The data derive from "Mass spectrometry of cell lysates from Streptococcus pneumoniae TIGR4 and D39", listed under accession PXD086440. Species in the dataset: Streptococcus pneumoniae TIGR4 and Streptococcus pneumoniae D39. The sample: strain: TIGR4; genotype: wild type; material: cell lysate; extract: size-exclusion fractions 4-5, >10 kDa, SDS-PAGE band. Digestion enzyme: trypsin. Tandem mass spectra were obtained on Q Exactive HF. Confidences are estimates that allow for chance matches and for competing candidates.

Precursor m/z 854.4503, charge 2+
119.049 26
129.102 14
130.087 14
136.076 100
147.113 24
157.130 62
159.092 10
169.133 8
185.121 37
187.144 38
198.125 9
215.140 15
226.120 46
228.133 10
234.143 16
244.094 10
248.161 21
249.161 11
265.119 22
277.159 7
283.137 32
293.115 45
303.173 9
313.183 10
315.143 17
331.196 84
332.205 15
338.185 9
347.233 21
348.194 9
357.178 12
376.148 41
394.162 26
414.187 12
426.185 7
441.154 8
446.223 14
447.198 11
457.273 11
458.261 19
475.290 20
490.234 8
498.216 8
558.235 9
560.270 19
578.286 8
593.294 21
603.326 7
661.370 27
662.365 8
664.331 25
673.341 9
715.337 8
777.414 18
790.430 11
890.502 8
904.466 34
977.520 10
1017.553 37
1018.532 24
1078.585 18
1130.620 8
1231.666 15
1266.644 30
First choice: AIYETILNEWQVTK
Conf.: firm
Modified residues: none
Chemical formula: C79H122N18O24
Precursor mass error: -1.1 ppm
Backbone bonds with an ion: 11 of 13
From protein: Phosphoenolpyruvate carboxylase (ppc, Q04KL8)
Organism: Streptococcus pneumoniae
Neutral mass: 1706.886 Da
Labelled peaks: 136.076: imm Y, 1017.553: y8, 904.466: y7, 661.370: y5, 394.162: internal YET, 147.113: y1, 347.233: y3, 248.161: y2, 475.290: y4, 458.261: y4-NH3, 560.270: b5-H2O, 1231.666: y10, 129.102: y1-H2O, 130.087: y1-NH3, 357.178: internal LNE, 457.273: y4-H2O, 790.430: y6, 159.092: imm W, 348.194: b3, 558.235: internal NEWQ, 1130.620: y9, 578.286: b5
Another precursor seems to contribute: TLPQGMTSLLAFDPSK, 2+, precursor 853.44. Ions: 215.140: b2, 593.294: y5, 664.331: y6, 777.414: y7, 890.502: y8, 1078.585: y10, 1266.644: y12